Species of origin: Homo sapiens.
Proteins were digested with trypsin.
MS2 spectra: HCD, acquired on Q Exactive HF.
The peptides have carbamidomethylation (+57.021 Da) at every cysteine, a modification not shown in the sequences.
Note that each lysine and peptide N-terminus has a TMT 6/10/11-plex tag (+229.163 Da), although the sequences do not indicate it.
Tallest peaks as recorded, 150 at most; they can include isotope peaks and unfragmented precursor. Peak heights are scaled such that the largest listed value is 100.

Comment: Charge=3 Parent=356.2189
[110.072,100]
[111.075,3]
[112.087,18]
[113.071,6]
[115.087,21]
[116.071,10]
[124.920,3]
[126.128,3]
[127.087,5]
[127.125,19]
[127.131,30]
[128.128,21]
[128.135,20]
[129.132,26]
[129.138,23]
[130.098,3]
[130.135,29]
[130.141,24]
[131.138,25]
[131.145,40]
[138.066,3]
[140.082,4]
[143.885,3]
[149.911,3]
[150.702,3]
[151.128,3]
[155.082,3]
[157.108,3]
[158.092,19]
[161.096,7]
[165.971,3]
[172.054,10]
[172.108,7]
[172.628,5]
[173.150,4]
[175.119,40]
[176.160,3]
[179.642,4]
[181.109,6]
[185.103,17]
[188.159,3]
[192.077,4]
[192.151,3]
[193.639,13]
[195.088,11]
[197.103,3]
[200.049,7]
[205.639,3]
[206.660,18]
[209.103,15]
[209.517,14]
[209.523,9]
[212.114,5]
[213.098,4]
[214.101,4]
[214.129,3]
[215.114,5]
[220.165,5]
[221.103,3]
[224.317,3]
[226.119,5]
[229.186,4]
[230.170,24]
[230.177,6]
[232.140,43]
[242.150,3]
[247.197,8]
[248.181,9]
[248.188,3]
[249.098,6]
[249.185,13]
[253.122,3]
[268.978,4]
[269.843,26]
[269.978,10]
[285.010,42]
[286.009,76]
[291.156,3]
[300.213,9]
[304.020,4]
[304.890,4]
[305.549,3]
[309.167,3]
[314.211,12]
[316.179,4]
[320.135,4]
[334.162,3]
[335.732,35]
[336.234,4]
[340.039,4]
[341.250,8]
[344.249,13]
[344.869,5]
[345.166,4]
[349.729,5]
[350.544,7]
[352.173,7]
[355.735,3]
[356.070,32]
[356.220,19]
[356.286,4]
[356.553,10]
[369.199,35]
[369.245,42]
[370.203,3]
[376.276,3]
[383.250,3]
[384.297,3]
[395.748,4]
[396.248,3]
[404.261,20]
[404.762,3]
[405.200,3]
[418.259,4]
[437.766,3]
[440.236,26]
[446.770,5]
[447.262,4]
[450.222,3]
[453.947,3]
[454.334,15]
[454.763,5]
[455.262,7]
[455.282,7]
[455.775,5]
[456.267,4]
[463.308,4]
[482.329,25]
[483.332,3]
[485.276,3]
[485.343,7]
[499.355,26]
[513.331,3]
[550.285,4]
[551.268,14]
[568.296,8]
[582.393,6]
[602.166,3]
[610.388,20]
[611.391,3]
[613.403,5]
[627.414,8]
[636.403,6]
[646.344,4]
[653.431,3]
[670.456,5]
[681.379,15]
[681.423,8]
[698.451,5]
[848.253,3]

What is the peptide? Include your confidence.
{"RLQAHGR": "firm"}

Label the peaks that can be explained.
110.072 -> imm. H; 111.075 -> imm. H iso1; 112.087 -> imm. R-NH3; 126.128 -> tag reporter; 127.125 -> tag reporter; 127.131 -> tag reporter; 128.128 -> tag reporter; 128.135 -> tag reporter; 129.132 -> tag reporter; 129.138 -> tag reporter; 130.135 -> tag reporter; 130.141 -> tag reporter; 131.138 -> tag reporter; 131.145 -> tag reporter; 157.108 -> y1-H2O; 158.092 -> y1-NH3; 175.119 -> y1; 185.103 -> y3(2+); 193.639 -> b1(2+); 214.129 -> y2-H2O; 215.114 -> y2-NH3; 230.170 -> cleaved tag; 232.140 -> y2; 314.211 -> b3(2+); 349.729 -> b4(2+); 350.544 -> precursor-NH3(3+); 352.173 -> y3-NH3; 356.220 -> precursor(3+); 356.553 -> precursor(3+) iso1; 369.199 -> y3; 370.203 -> y3 iso1; 418.259 -> b5(2+); 437.766 -> b6-H2O(2+); 440.236 -> y4; 446.770 -> b6(2+); 482.329 -> b2-NH3; 483.332 -> b2-NH3 iso1; 499.355 -> b2; 551.268 -> y5-NH3; 568.296 -> y5; 610.388 -> b3-NH3; 611.391 -> b3-NH3 iso1; 627.414 -> b3; 670.456 -> a4; 681.379 -> y6; 681.423 -> b4-NH3; 698.451 -> b4

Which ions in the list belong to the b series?
b1, b2, b3, b4, b5 and b6.

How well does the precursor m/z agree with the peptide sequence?
Theoretical m/z 356.2192; mass error -0.9 ppm.